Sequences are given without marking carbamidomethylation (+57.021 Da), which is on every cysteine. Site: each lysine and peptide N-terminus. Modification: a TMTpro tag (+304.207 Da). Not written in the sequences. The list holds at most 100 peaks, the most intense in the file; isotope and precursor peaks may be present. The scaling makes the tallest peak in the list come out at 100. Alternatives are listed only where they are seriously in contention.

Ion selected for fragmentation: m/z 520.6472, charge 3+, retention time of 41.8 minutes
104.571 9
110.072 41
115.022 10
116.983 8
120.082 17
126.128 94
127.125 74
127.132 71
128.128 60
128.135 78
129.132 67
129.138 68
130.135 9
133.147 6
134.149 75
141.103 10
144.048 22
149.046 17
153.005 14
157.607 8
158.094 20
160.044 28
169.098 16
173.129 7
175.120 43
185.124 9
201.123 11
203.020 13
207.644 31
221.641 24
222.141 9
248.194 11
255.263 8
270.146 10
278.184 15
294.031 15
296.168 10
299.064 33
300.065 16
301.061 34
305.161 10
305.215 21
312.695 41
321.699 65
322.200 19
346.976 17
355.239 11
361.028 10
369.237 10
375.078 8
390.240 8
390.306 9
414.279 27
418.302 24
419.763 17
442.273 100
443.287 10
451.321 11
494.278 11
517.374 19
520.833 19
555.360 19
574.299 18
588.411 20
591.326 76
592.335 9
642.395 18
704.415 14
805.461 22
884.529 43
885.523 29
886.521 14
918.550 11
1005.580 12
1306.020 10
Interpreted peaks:
175.120 y1 +R
494.278 y4 +ATF
591.326 y5 +P
296.168 y5++
704.415 y6 +L
805.461 y7 +T
918.550 y8 +L
1005.580 y9 +S
442.273 b1 +H
221.641 b1++
555.360 b2 +I
278.184 b2++
642.395 b3 +S
321.699 b3++
158.094 y1-NH3
305.161 y2-NH3
574.299 y5-NH3
312.695 b3-H2O++
369.237 b4-H2O++
419.763 b5-H2O++
414.279 a1
141.103 internal PA-CO
169.098 internal PA
173.129 internal IS-CO
201.123 internal IS
270.146 internal PAT
110.072 imm H
120.082 imm F
305.215 tag ion
126.128 reporter ion
127.125 reporter ion
127.132 reporter ion
128.128 reporter ion
128.135 reporter ion
129.132 reporter ion
129.138 reporter ion
130.135 reporter ion
133.147 reporter ion
134.149 reporter ion
222.141 b1++ isotope
322.200 b3++ isotope
592.335 y5 isotope
Best candidate: HISLTLPATFR (0.99)
PTMs: only the fixed ones
Molecular formula: C66[13C]7H119N17[15N]2O18
Monoisotopic mass: 1558.9156 Da
Explained intensity: 71%
From protein: Multivesicular body subunit 12B (Mvb12b, Q6KAU4)
Position in protein: 220-230
Neutral mass: 1558.920 Da
Stretches of unproven order: A8-F10

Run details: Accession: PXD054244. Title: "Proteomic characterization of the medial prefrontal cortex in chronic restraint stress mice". The sample analysed here came from Mus musculus. Recorded for this sample: material: medial prefrontal cortex. Protease for the digest: trypsin. MS instrument: Orbitrap Fusion Lumos.